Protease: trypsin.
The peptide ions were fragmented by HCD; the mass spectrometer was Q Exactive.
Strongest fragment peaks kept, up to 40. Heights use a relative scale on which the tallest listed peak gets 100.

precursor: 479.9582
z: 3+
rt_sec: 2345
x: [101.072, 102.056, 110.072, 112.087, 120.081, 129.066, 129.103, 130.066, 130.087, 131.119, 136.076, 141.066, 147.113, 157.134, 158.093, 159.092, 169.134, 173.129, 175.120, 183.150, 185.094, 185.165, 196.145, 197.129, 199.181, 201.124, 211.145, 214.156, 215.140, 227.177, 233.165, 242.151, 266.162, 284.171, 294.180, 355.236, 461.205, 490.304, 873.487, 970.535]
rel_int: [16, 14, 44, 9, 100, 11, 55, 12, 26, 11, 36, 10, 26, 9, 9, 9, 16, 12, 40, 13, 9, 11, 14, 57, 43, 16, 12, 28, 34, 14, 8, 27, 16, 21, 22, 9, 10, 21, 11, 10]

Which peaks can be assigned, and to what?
{"y1 +K": 147.113, "y2 +H": 284.171, "y7": 873.487, "y8 +P": 970.535, "b2 +IL": 227.177, "b3 +Q": 355.236, "y1-H2O": 129.103, "y1-NH3": 130.087, "y2-H2O": 266.162, "a2": 199.181, "int(PSFE)": 461.205, "immonium Q": 101.072, "immonium E": 102.056, "immonium H": 110.072, "immonium F": 120.081}

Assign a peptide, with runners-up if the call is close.
#1 ILQLPSFELLHK 99%

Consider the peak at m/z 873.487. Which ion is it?
For m/z 873.487, the assignment is y7: the last 7 residues (SFELLHK), charge 1+.

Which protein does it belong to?
DNA damage-binding protein 1 (DDB1, A0A286XPJ3, Cavia porcellus), residues 568 to 579.